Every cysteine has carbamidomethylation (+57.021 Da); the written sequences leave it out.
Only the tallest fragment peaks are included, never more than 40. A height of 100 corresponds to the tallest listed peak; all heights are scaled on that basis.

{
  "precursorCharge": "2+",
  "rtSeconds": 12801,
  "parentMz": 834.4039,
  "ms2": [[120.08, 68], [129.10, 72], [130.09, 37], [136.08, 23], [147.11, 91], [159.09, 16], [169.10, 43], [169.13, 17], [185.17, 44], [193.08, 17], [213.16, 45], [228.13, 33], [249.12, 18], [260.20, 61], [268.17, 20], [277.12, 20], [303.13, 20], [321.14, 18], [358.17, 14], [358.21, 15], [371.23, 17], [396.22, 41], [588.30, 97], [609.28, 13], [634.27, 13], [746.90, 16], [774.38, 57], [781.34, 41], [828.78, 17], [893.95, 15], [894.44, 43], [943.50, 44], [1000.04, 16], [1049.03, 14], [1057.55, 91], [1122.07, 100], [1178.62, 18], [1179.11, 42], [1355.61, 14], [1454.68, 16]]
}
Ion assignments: 193.08 = y2, 321.14 = y3, 588.30 = y6, 774.38 = y7, 277.12 = b2, 634.27 = b5, 781.34 = b6, 303.13 = y3-H2O, 249.12 = a2, 268.17 = PAV internal, 396.22 = PAVQ internal, 120.08 = imm F, 159.09 = imm W
Proposed sequence: EFVEEFIWPAVQSS (98%)
Precursor mass error: +3.2 ppm; Bonds covered: 7 of 13; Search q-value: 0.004; Source protein: Argininosuccinate synthase (Ass1, P16460); Neutral mass: 1666.793 Da; Order not fixed by the main ion series: E1-F2, V3-E5, P9-V11

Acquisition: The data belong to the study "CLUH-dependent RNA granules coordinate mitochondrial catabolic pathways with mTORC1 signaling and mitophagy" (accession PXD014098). Source organism: Mus musculus. Sample details: material: primary hepatocytes; genotype: liver-specific Cluh knockout. Digestion: trypsin. The instrument in this experiment was Q Exactive; ions were fragmented by HCD.